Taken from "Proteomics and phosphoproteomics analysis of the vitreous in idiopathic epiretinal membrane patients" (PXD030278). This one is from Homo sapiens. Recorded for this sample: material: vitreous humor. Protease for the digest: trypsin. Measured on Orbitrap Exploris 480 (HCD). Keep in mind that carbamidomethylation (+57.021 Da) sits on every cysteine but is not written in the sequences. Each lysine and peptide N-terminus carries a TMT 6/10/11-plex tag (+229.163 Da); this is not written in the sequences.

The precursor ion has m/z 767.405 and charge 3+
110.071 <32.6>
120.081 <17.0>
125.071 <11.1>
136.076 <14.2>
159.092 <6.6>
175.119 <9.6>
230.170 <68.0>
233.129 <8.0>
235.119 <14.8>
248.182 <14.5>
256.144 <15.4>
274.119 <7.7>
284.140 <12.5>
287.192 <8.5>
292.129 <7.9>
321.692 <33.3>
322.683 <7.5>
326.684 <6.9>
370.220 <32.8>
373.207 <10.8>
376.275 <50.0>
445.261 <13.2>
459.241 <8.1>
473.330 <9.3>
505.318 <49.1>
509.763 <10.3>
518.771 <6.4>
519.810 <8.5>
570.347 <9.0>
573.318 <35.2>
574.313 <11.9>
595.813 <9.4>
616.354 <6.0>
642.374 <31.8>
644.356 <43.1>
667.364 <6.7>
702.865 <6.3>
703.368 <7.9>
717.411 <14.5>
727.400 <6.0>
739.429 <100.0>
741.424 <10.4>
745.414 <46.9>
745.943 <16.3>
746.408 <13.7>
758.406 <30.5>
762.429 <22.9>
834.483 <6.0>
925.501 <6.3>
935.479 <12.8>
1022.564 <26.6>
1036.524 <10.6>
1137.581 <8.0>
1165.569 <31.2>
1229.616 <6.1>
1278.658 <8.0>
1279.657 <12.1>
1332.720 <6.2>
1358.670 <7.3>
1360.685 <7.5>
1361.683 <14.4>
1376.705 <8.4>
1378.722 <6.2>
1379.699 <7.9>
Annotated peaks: imm H = 110.071, imm W = 159.092, intact tag = 230.170, internal PH = 235.119, internal PW-CO = 256.144, internal TW[Trp->Kynurenin]-H2O = 274.119, internal PW = 284.140, internal TW[Trp->Kynurenin] = 292.129, y3++ = 321.692, y4++ = 370.220, y1 = 376.275, b3 = 445.261, y2 = 505.318, b4 = 573.318, y3 = 642.374, b5 = 644.356, b6-H2O = 727.400, y4 = 739.429, y5 = 925.501, b7 = 935.479, y6 = 1022.564, b8 = 1036.524, a9 = 1137.581, b9 = 1165.569, b10 = 1278.658, b10 M+1 = 1279.657, b11-NH3 = 1358.670
Candidate: SGAQATW[Trp->Kynurenin]TELPWPHEK, probability 0.90
Modified residues: oxidation to kynurenine on W7
Molecular formula: C99[13C]8H160N24[15N]2O30
Calculated monoisotopic mass: 2299.2003 Da
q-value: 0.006
Protein: Hemopexin (HPX, P02790)
Position in protein: 387-402
Order not shown by the fragments: S1-A3, T6-W7